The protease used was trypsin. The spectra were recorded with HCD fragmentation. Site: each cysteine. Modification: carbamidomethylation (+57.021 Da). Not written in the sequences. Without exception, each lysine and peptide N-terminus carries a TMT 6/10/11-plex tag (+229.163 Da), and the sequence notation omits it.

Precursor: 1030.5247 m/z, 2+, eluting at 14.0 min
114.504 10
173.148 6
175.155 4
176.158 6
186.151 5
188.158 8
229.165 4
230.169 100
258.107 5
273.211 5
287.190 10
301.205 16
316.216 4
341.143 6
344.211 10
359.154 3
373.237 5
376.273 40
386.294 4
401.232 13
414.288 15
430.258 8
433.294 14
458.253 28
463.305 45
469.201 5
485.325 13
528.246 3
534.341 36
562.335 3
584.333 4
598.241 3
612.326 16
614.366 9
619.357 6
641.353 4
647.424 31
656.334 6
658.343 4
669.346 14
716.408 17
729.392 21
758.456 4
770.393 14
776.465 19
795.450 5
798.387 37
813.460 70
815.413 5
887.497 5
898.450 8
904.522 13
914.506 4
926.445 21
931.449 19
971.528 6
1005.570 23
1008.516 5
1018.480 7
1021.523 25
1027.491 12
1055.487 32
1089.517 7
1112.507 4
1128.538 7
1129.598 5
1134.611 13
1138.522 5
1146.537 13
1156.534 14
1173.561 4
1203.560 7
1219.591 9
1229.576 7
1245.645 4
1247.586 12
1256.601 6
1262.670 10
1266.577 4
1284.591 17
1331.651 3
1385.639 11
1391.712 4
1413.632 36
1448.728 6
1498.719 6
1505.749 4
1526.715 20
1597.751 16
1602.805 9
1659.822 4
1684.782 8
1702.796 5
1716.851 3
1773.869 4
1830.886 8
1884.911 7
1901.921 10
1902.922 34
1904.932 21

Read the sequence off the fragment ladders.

Neutral precursor mass: 2059.035 Da, from m/z 1030.5247 at charge 2+.

The y series is read from the C-terminus and starts from water plus a proton (19.018):
y1 376.273: +357.255 = K(+229.16)
y2 463.305: +87.032 = S
y3 534.341: +71.036 = A
y4 647.424: +113.083 = L/I
y5 776.465: +129.041 = E
y6 904.522: +128.057 = Q
y7 1005.570: +101.048 = T
y8 1134.611: +129.041 = E
y9 1262.670: +128.059 = Q
y10 1391.712: +129.042 = E
y11 1448.728: +57.016 = G
y12 1505.749: +57.021 = G
y13 1602.805: +97.056 = P
y14 1659.822: +57.017 = G
y15 1716.851: +57.029 = G
y16 1773.869: +57.018 = G
MH+ - last y ion: 286.17 = G with the terminal +229.16

b-ion ladder, read starting at the N-terminus, from a single proton (1.007):
b1 287.190: +286.183 = G with the terminal +229.16
b2 344.211: +57.021 = G
b3 401.232: +57.021 = G
b4 458.253: +57.021 = G
b6 612.326: +154.073 = maybe G + P; order not shown
b7 669.346: +57.020 = G
b8 798.387: +129.041 = E
b9 926.445: +128.058 = Q
b10 1055.487: +129.042 = E
b11 1156.534: +101.047 = T
b12 1284.591: +128.057 = Q
b13 1413.632: +129.041 = E
b14 1526.715: +113.083 = L/I
b15 1597.751: +71.036 = A
b16 1684.782: +87.031 = S
Beyond the last b ion, up to the whole peptide (MH+, less water): 357.25 = K(+229.16)

Record: peptide GGGGPGGEQETQELASK, matched; mass 2059.059 Da, calculated. Caveat: nothing in these steps tells L from I.

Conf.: 99%
Interpreted peaks:
ion	m/z
y1	376.273
y2	463.305
y3	534.341
y4	647.424
y5	776.465
y6	904.522
y7	1005.570
y8	1134.611
y9	1262.670
y10	1391.712
y11	1448.728
y12	1505.749
y13	1602.805
y14	1659.822
y15	1716.851
y16	1773.869
b1	287.190
b2	344.211
b3	401.232
b4	458.253
b6	612.326
b7	669.346
b8	798.387
b9	926.445
b10	1055.487
b11	1156.534
b12	1284.591
b13	1413.632
b14	1526.715
b15	1597.751
b16	1684.782
y5-H2O	758.456
y6-NH3	887.497
y9-NH3	1245.645
b11-H2O	1138.522
b12-H2O	1266.577
a2	316.216
a3	373.237
a4	430.258
a6	584.333
a7	641.353
a8	770.393
a9	898.450
a10	1027.491
a11	1128.538
a12	1256.601
a13	1385.639
a14	1498.719
p-H2O++	1021.523
int. EQ	258.107
int. PGGE	341.143
int. QET	359.154
int. PGGEQ	469.201
int. PGGEQE	598.241
cleaved tag	230.169